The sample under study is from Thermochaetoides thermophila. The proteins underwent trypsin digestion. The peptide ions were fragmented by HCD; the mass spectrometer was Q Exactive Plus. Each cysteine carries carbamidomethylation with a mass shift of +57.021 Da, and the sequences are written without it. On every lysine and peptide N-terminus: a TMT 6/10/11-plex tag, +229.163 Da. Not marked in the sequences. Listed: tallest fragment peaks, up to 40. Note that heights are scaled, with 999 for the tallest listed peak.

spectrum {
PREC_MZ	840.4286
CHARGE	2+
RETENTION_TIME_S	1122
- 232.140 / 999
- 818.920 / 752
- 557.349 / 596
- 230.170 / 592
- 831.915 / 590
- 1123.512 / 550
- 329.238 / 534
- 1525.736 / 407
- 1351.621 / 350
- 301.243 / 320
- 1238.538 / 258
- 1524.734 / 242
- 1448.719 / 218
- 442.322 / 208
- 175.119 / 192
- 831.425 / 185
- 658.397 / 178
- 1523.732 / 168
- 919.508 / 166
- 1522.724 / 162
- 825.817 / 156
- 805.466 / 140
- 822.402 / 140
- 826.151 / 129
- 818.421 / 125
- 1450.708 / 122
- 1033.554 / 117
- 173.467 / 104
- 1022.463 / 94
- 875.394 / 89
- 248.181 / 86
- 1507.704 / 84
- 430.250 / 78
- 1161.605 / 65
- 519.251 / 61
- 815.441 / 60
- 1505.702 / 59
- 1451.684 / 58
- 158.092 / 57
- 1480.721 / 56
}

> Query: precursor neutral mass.
Applying (m/z − 1.00728) × 2 yields 1678.843 Da.

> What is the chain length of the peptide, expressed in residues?
13 amino acid residues.

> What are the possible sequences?
VIDTFNNQTADGR [0.99]

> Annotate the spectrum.
158.092: y1-NH3
175.119: y1
230.170: cleaved tag
232.140: y2
301.243: a1
329.238: b1
442.322: b2
519.251: y5
557.349: b3
658.397: b4
805.466: b5
831.425: parent-H2O(2+)
831.915: parent-NH3(2+)
875.394: y8
919.508: b6
1022.463: y9
1033.554: b7
1123.512: y10
1161.605: b8
1238.538: y11
1351.621: y12
1448.719: b11

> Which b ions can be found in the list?
b1, b2, b3, b4, b5, b6, b7, b8 and b11.

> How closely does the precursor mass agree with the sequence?
Using the theoretical m/z of 840.4312, one obtains an error of -3.0 ppm.

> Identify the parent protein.
RRM domain-containing protein (CTHT_0071590, G0SFP4, Chaetomium thermophilum), residues 225 to 237.

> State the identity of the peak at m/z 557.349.
m/z 557.349 is identified as b3, representing the first 3 residues (VID), charge 1+.